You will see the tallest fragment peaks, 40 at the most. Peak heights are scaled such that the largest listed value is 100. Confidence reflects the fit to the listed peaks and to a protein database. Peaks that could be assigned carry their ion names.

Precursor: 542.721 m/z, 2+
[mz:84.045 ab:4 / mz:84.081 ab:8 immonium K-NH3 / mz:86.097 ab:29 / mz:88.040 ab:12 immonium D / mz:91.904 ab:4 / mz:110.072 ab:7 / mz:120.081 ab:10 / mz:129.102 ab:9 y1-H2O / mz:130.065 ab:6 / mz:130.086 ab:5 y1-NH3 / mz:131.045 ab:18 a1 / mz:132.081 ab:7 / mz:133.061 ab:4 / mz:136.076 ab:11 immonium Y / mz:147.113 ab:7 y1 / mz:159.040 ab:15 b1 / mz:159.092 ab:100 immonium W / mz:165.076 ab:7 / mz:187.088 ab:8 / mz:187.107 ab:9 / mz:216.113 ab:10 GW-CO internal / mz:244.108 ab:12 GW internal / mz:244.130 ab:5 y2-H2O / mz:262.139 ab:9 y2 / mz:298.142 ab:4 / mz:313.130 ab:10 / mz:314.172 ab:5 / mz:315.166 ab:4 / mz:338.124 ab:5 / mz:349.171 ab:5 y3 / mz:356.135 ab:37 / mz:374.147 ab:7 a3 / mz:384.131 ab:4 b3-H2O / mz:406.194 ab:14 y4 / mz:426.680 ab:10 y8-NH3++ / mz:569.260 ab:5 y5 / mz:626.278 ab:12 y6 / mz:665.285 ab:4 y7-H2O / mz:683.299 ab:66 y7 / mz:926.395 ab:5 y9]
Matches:
1) [Carbamyl]-DGWGGYGSDK | high, 99%
Formula: C46H61N13O18; Theoretical neutral mass: 1083.4258 Da; Explained intensity: 69%; Bonds covered: 8 of 9

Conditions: The material is from Homo sapiens. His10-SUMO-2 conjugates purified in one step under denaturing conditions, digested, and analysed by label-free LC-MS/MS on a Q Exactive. Enzyme used for proteolysis: trypsin. Fragmentation by HCD.